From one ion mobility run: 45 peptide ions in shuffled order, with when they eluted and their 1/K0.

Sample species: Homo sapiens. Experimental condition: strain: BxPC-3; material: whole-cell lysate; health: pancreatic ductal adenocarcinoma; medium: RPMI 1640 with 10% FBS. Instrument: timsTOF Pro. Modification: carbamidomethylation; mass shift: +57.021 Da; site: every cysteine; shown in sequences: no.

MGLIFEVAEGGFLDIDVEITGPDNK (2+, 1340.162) RT 59.1 min; 1/K0 = 1.360
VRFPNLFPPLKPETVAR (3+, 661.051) RT 40.4 min; 1/K0 = 0.882
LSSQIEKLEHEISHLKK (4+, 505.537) RT 31.4 min; 1/K0 = 0.765
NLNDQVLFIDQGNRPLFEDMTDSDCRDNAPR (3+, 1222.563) RT 44.6 min; 1/K0 = 1.080
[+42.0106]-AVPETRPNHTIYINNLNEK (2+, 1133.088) RT 29.9 min; 1/K0 = 1.232
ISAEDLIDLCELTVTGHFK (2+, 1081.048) RT 52.2 min; 1/K0 = 1.258
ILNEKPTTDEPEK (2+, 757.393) RT 16.8 min; 1/K0 = 1.042
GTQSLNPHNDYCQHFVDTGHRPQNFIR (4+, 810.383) RT 26.6 min; 1/K0 = 0.957
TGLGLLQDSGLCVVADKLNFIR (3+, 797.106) RT 54.3 min; 1/K0 = 1.045
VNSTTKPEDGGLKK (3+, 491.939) RT 7.9 min; 1/K0 = 0.793
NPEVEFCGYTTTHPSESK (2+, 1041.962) RT 26.0 min; 1/K0 = 1.218
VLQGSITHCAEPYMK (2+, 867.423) RT 26.0 min; 1/K0 = 1.148
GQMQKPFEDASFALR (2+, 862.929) RT 33.7 min; 1/K0 = 1.089
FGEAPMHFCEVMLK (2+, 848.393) RT 38.3 min; 1/K0 = 1.101
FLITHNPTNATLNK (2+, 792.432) RT 25.8 min; 1/K0 = 1.074
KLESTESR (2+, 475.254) RT 7.2 min; 1/K0 = 0.825
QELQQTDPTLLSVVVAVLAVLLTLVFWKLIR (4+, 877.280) RT 59.0 min; 1/K0 = 1.108
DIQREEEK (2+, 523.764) RT 10.5 min; 1/K0 = 0.862
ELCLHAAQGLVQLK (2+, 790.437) RT 35.4 min; 1/K0 = 1.154
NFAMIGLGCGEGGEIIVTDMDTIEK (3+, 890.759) RT 58.7 min; 1/K0 = 1.101
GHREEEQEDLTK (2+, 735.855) RT 7.7 min; 1/K0 = 0.993
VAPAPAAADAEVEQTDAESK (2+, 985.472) RT 25.2 min; 1/K0 = 1.157
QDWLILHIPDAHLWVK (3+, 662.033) RT 50.6 min; 1/K0 = 0.915
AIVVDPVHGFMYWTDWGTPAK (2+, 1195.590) RT 53.7 min; 1/K0 = 1.310
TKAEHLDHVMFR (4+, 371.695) RT 18.1 min; 1/K0 = 0.726
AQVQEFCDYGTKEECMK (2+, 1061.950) RT 25.5 min; 1/K0 = 1.187
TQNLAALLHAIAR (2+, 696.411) RT 42.8 min; 1/K0 = 1.056
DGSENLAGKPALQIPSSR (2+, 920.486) RT 29.5 min; 1/K0 = 1.135
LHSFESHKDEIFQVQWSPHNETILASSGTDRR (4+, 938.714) RT 33.5 min; 1/K0 = 1.108
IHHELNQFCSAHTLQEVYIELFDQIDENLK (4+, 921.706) RT 57.5 min; 1/K0 = 1.123
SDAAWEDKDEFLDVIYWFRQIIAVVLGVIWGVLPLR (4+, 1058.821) RT 58.9 min; 1/K0 = 1.242
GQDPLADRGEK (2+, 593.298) RT 14.1 min; 1/K0 = 0.890
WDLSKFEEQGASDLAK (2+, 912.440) RT 39.4 min; 1/K0 = 1.134
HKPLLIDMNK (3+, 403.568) RT 19.9 min; 1/K0 = 0.747
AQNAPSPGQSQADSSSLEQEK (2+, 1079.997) RT 19.7 min; 1/K0 = 1.175
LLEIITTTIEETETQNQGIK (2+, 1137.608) RT 51.7 min; 1/K0 = 1.337
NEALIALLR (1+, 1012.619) RT 42.1 min; 1/K0 = 1.253
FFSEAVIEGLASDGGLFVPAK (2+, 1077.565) RT 57.6 min; 1/K0 = 1.258
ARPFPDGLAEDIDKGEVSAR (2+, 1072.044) RT 33.4 min; 1/K0 = 1.176
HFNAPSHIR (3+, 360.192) RT 13.5 min; 1/K0 = 0.729
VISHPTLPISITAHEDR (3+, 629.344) RT 30.5 min; 1/K0 = 0.922
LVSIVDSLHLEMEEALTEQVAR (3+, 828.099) RT 58.8 min; 1/K0 = 0.966
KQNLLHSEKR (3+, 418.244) RT 7.1 min; 1/K0 = 0.763
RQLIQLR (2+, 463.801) RT 17.2 min; 1/K0 = 0.827
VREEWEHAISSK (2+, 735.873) RT 19.3 min; 1/K0 = 1.010